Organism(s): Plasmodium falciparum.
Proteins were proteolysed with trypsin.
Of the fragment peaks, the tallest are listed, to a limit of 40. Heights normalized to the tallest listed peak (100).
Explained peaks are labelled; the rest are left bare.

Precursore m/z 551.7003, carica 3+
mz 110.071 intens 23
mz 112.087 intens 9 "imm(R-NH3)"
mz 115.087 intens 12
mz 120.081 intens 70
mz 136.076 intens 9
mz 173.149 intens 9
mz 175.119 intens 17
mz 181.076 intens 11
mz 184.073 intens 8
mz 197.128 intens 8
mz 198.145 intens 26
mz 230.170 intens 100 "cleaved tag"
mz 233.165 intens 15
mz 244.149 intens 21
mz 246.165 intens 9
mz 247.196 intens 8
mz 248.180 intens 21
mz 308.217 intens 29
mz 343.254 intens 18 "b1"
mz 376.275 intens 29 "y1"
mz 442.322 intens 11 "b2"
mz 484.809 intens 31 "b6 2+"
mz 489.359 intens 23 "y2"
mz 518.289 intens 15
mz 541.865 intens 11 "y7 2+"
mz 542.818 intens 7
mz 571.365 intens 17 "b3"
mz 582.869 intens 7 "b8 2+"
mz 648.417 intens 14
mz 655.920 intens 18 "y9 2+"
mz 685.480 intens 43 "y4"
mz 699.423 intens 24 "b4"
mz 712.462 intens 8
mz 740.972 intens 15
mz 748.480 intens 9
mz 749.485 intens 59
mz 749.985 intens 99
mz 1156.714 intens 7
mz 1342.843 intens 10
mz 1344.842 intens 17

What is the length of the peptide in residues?
Residues: 10.

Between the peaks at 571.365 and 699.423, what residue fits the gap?
The gap amounts to 128.058; the matching residue is glutamine (Q) at residue mass 128.059.

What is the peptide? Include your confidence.
(+229.16)-IVEQIRPVIK(+229.16) - high

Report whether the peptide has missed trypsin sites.
Missed sites: 0.

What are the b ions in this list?
b1, b2, b3, b4, b6 and b8.

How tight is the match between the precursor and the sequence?
Compared with the calculated m/z (551.6991), the error amounts to +2.2 ppm.

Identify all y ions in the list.
y1, y2, y4, y7 and y9.